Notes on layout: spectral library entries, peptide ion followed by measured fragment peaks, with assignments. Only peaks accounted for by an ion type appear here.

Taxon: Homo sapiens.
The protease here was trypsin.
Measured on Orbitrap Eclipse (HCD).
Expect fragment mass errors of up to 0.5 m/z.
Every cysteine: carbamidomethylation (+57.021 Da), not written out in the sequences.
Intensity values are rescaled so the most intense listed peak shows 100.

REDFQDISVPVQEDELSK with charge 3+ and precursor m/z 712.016
201.13 17 "b(3)²⁺" / 286.22 19 "b(2)" /
476.39 14 "y(4)" / 522.90 52 "y(9)²⁺" /
676.26 16 "b(5)" / 791.36 53 "b(6)" /
831.27 19 "y(7)-NH3" / 848.39 22 "y(7)" /
894.73 19 "b(15)²⁺" / 904.52 21 "b(7)" /
973.44 66 "b(8)-H2O" / 974.39 24 "b(8)-H2O 13C" /
991.38 28 "b(8)" / 1044.52 100 "y(9)" /
1045.51 38 "y(9) 13C" / 1090.49 32 "b(9)"
Estimated confidence: almost certain

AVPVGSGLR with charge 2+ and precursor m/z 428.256
71.97 34 "immonium V" / 86.11 55 "immonium L/I" /
143.05 41 "a(2)" / 157.14 12 "y(1)-H2O" /
171.15 15 "b(2)" / 175.12 29 "y(1)" /
288.14 29 "y(2)" / 343.22 50 "y(7)²⁺" /
345.26 8 "y(3)" / 489.23 100 "y(5)" /
490.18 21 "y(5) 13C" / 588.42 35 "y(6)" /
589.46 13 "y(6) 13C" / 685.39 36 "y(7)" /
686.42 12 "y(7) 13C"
Estimated confidence: almost certain